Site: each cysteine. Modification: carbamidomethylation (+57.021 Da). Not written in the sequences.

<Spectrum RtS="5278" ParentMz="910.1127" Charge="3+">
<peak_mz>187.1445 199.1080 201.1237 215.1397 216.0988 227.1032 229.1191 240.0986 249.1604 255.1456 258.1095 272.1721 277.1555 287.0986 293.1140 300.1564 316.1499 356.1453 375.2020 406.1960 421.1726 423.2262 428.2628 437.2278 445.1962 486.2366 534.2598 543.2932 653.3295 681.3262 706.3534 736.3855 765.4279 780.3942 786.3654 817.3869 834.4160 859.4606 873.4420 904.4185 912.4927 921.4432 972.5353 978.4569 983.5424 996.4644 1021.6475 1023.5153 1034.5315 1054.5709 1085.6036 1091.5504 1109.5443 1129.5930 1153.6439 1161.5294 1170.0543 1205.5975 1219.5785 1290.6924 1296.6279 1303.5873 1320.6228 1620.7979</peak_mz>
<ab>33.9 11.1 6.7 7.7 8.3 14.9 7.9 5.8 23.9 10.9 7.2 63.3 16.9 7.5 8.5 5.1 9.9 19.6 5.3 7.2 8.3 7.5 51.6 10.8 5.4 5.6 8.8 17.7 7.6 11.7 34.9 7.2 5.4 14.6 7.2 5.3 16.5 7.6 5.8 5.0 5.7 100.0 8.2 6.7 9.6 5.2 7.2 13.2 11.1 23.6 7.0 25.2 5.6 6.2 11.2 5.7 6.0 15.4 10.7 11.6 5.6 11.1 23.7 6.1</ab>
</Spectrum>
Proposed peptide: LYEQFVESIDAIDNGISQYDGVPR (confidence 0.99)
Calculated monoisotopic mass: 2727.3028 Da; Explained intensity: 67%; Bond coverage: 17 of 23; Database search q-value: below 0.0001; Order taken from the database: L1-Y2, E7-S8, D10-I12, G21-V22, P23-R24
Annotated peaks: 201.1237 is int(SI), 216.0988 is int(SQ), 229.1191 is int(VE), 240.0986 is int(EQ-H2O), 249.1604 is a2, 255.1456 is y2-NH3, 258.1095 is int(EQ), 272.1721 is y2, 277.1555 is b2, 287.0986 is int(DNG), 293.1140 is int(YE), 300.1564 is int(IDA), 316.1499 is int(VES), 375.2020 is int(QFV), 406.1960 is b3, 421.1726 is int(YEQ), 428.2628 is y4, 445.1962 is int(ESID), 534.2598 is b4, 543.2932 is y5, 653.3295 is a5, 681.3262 is b5, 706.3534 is y6, 780.3942 is b6, 817.3869 is y7-NH3, 834.4160 is y7, 921.4432 is y8, 978.4569 is b8-H2O, 996.4644 is b8, 1034.5315 is y9, 1091.5504 is y10, 1109.5443 is b9, 1205.5975 is y11, 1303.5873 is y12-NH3, 1320.6228 is y12

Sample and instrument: Apparently 1 µg total protein injected on a Q Exactive with a 12 cm column at room temperature; acetic acid may have been used in extraction. Protease: trypsin. Fragmentation used: HCD.